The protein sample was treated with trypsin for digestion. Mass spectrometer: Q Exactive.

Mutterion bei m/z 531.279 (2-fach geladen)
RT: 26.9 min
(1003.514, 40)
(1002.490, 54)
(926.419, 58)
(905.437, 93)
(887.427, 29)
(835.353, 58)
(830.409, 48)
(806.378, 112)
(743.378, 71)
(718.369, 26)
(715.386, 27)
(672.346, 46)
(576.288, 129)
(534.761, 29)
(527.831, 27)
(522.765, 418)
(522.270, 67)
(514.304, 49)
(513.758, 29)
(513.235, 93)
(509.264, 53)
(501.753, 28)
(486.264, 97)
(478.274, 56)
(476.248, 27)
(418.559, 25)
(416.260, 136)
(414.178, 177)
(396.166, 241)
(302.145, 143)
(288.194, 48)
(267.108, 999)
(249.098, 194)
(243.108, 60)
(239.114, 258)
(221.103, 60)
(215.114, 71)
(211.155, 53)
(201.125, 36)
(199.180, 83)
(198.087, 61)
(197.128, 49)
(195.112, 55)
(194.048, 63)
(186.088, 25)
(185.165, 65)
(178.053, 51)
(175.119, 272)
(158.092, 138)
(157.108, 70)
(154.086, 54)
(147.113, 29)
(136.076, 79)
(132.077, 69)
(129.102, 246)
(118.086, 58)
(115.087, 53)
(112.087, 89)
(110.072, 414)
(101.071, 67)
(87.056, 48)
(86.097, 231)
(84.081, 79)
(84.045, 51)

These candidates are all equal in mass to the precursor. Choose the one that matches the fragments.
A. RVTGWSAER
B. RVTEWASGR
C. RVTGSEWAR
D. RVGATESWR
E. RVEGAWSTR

The answer is B. Series b and y, matched ions: 4 for A, 9 for B, 4 for C, 4 for D and 4 for E.

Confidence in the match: confident, 99%
Assigned peaks:
m/z 175.12: y1
m/z 576.29: y5
m/z 806.38: y7
m/z 905.44: y8
m/z 486.26: b4
m/z 672.35: b5
m/z 743.38: b6
m/z 830.41: b7
m/z 887.43: b8
m/z 157.11: y1-H2O
m/z 158.09: y1-NH3
m/z 215.11: y2-NH3
m/z 302.15: y3-NH3
m/z 715.39: a6
m/z 522.27: p-H2O++
m/z 522.77: p-NH3++
m/z 84.05: Imm-E-H2O
m/z 112.09: Imm-R-NH3